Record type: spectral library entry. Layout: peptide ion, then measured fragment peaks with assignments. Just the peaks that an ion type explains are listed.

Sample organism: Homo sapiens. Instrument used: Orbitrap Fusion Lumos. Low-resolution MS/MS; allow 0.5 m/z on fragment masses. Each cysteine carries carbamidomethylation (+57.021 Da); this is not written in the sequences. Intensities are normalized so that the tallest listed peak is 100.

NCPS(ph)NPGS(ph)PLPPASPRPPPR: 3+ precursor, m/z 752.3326
175.2 6 [y1]; 272.1 6 [y2]; 360.2 10 [y6²⁺]; 536.1 100 [y10²⁺ or b9²⁺]; 719.4 6 [y6];
942.4 21 [y17²⁺ or y18-H3PO4²⁺]; 973.5 28 [b9-H3PO4]; 1070.7 66 [y19²⁺]; 1086.6 10 [b10-H3PO4]; 1184.6 21 [b10 or y11]
Estimated probability: 98%